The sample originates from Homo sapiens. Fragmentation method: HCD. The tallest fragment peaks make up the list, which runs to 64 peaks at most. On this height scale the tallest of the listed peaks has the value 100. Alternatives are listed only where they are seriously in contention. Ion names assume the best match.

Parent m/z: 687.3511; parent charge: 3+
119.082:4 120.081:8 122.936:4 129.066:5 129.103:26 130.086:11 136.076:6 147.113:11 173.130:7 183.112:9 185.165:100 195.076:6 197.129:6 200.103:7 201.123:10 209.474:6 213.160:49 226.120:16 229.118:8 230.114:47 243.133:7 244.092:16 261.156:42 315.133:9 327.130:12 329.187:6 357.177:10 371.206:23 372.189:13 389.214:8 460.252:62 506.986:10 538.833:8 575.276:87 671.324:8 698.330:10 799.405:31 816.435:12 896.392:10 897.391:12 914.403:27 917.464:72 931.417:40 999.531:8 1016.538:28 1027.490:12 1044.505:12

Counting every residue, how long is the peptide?
It contains 18 residues.

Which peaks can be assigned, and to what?
147.113 [y1]; 261.156 [y2]; 389.214 [y3]; 460.252 [y4]; 575.276 [y5]; 917.464 [y8]; 1016.538 [y9]; 213.160 [b2]; 931.417 [b8]; 1044.505 [b9]; 129.103 [y1-H2O]; 130.086 [y1-NH3]; 371.206 [y3-H2O]; 372.189 [y3-NH3]; 185.165 [a2]; 173.130 [internal-VT-CO]; 183.112 [internal-VT-H2O]; 200.103 [internal-AQ]; 201.123 [internal-VT]; 229.118 [internal-ID]; 230.114 [internal-TQ]; 243.133 [internal-LE]; 244.092 [internal-NE]; 315.133 [internal-DAQ]; 357.177 [internal-NEI]

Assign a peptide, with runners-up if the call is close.
* VLETNMNEIVTQIDAQNK, very high

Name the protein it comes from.
AP-3 complex subunit sigma-1 (AP3S1, Q92572), residues 129 to 146.

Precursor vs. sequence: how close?
m/z (calc) = 687.3491; error = +2.9 ppm.

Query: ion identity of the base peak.
The signal at m/z 185.165 corresponds to a2, namely the first 2 residues (VL), charge 1+, minus CO.